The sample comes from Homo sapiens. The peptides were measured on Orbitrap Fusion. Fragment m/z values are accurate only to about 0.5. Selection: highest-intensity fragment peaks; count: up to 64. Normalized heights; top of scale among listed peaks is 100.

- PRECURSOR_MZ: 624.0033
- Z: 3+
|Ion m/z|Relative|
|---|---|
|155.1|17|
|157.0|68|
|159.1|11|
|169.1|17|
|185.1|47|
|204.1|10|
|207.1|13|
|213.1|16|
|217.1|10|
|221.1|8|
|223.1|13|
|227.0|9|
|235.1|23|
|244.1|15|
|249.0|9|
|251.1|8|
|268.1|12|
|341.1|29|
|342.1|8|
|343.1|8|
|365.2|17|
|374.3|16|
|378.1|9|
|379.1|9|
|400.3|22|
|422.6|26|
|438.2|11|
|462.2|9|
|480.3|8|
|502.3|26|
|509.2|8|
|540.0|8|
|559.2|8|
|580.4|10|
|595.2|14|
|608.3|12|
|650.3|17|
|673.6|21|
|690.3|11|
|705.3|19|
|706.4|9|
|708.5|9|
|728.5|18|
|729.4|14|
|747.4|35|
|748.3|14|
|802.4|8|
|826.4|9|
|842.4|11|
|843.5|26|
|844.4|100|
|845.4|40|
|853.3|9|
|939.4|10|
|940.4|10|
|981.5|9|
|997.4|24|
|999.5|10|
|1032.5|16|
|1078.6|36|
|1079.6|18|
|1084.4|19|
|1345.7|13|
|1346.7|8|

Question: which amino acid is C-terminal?
Lysine [K].

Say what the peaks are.
155.1 (y1), 268.1 (y2), 365.2 (y3), 650.3 (y6), 747.4 (y7), 374.3 (y7++), 844.4 (y8), 981.5 (y9), 1078.6 (y10), 540.0 (y10++), 1345.7 (y13), 673.6 (y13++), 843.5 (y16++), 595.2 (y17+++), 185.1 (b2), 251.1 (y2-NH3), 826.4 (y8-H2O), 580.4 (y11-H2O++), 728.5 (y14-H2O++), 157.0 (a2), 748.3 (y7 isotope), 845.4 (y8 isotope), 1079.6 (y10 isotope), 1346.7 (y13 isotope)

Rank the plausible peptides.
SPPDQPAVPHPPPSTPIK[Label:13C(6)15N(2)] (99%)

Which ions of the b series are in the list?
b2.

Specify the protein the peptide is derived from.
Alpha-adducin (ADD1, P35611), residues 600 to 617.